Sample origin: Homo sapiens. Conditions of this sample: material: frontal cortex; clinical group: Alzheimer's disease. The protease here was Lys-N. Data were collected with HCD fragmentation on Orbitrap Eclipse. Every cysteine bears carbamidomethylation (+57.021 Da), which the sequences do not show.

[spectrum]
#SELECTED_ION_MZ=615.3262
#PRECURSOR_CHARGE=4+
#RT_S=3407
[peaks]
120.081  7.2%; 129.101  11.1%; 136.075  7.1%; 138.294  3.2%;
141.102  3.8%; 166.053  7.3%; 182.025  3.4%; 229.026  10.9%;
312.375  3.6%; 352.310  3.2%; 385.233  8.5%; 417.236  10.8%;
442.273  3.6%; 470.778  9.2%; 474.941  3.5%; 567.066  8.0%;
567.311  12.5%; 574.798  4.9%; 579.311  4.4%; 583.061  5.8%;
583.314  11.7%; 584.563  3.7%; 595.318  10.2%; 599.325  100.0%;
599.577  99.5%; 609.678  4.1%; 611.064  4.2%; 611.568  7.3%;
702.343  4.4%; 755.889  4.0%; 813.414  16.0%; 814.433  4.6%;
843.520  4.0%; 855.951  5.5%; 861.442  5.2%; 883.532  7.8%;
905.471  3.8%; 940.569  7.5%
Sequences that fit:
* KARVEVERDNLAEDIM(+15.99)RLRE (confidence 60%)
What each peak is: b10^2 at 599.325; b14^2 at 813.414; y6^2 at 417.236; b15-17^2 at 861.442; y9^2 at 574.798; precursor-17^4 at 611.064; b13^2 at 755.889